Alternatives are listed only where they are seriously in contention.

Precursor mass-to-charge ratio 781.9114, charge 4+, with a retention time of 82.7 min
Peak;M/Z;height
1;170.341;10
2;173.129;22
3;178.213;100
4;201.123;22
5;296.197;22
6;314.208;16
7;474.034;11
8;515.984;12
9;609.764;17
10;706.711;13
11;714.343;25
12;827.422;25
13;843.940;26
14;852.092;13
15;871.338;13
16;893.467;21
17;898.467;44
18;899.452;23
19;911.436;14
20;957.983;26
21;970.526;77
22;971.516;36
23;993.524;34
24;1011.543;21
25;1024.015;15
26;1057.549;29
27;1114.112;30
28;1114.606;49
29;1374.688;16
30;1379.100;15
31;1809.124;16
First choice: (ac)-ASREEVLALQAEVAQREEELNSLK(gg)QK
How sure: 80%
Competing matches: (ac)-ASREEVLALQAEVAQREEELNSLKQK(gg) (confidence 10%)
Matched peaks (top candidate):
843.940 → y13^2
893.467 → y14^2
957.983 → y15^2
993.524 → y16^2
1057.549 → y17^2
714.343 → b6
827.422 → b7
898.467 → b8
1011.543 → b9

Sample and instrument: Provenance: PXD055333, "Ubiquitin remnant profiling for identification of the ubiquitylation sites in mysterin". The analysed material came from Homo sapiens. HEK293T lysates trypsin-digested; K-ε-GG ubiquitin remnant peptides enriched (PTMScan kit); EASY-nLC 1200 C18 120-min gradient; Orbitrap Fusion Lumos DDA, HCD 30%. Sample details: strain: HEK293T; material: cells; genotype: mysterin RING finger mutant (H4014N) overexpression; extract: K-ε-GG ubiquitin remnant peptide enrichment. Cleavage enzyme: trypsin. Fragment spectra were generated by HCD and measured on Orbitrap Fusion Lumos.